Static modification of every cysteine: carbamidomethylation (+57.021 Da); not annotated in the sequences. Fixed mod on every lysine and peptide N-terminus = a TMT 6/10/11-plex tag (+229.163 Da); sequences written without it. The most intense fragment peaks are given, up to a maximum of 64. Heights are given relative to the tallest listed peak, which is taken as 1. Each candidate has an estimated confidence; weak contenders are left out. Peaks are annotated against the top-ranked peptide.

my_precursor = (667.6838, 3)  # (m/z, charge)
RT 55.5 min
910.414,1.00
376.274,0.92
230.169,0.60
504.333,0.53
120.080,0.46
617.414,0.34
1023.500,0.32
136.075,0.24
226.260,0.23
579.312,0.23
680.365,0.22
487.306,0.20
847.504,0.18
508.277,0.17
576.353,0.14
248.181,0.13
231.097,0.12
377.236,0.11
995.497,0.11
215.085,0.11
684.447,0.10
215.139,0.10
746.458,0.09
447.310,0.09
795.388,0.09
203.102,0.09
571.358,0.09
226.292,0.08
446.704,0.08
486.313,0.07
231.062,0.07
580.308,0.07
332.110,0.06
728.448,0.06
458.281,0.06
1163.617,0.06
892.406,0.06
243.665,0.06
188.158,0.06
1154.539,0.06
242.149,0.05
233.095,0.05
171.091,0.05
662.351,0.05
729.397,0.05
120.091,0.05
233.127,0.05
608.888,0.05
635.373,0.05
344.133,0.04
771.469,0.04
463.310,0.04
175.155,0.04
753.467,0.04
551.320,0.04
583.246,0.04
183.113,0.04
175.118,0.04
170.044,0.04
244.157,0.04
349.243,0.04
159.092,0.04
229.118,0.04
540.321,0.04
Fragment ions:
- 376.27: y1 +K
- 504.33: y2 +Q
- 617.41: y3 +L
- 746.46: y4 +E
- 847.50: y5 +T
- 377.24: b1 +F
- 508.28: b2 +M
- 579.31: b3 +A
- 680.37: b4 +T
- 795.39: b5 +N[Deamidated]
- 910.41: b6 +D
- 1023.50: b7 +L
- 1154.54: b8 +M
- 487.31: y2-17
- 244.16: y2-17^2
- 728.45: y4-18
- 662.35: b4-18
- 892.41: b6-18
- 349.24: a1
- 551.32: a3
- 995.50: a7
- 203.10: internal-TE-28
- 215.09: internal-MT-18
- 229.12: internal-DL
- 231.06: internal-N[Deamidated]D
- 231.10: internal-TE
- 233.10: internal-MT
- 242.15: internal-LQ
- 332.11: internal-TN[Deamidated]D
- 120.08: imm. F
- 230.17: cleaved tag
Candidates:
  FMATN[Deamidated]DLMTELQK (confidence 99%)
Mods: deamidation on N5
Formula: C82[13C]8H147N17[15N]2O27S2
Theoretical neutral mass: 2000.0364 Da
Mass error: -3.4 ppm
Taxon: Homo sapiens
Precursor neutral mass: 2000.030 Da
Order taken from the database: none

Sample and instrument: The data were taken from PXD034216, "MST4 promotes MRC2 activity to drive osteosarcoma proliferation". Sample: Homo sapiens. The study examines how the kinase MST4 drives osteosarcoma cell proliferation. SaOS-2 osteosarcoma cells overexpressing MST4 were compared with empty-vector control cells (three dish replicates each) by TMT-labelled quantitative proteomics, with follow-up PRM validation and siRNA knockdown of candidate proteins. Proteolysis was carried out with trypsin. Note that the data were acquired on Orbitrap Fusion with HCD fragmentation.